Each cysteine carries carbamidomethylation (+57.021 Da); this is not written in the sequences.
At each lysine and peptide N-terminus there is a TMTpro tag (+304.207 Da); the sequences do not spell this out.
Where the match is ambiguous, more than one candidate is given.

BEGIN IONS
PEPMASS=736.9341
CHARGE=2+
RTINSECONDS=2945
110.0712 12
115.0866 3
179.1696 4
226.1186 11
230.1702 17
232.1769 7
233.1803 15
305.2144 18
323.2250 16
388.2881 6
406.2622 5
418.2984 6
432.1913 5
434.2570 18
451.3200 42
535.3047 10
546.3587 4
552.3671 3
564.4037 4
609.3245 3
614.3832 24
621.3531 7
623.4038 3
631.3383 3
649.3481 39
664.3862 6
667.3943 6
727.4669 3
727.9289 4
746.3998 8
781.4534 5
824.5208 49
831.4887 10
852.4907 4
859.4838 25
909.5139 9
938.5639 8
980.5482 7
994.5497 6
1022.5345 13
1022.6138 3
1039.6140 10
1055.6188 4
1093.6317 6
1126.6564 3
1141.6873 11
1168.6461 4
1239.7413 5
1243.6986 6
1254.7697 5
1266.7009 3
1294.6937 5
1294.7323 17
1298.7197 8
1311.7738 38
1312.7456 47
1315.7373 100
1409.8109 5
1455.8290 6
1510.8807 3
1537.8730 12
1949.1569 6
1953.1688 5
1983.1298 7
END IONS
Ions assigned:
mz,ion
824.5208,y4
451.3200,y1
649.3481,b3
859.4838,b5
614.3832,y2
434.2570,b1
305.2144,cleaved tag
535.3047,b2
831.4887,a5
1039.6140,y6
938.5639,y5
746.3998,b4
621.3531,a3
406.2622,a1
727.9289,p-H2O++
727.4669,y3
631.3383,b3-H2O
Candidate peptides:
* ETNPLYK	0.99
Formula: C55[13C]14H111N11[15N]4O19
Precursor error: +0.3 ppm
Order not shown by the fragments: none

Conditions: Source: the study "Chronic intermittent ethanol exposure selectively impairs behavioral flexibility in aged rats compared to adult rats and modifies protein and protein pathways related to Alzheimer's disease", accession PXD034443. Sample: Rattus norvegicus. Sample conditions: material: hippocampus; time: aged (70 weeks old at start); tmt mix: ethanol gavage and water gavage rats; fraction: 4. Protein cleavage by trypsin. The instrument was Q Exactive HF.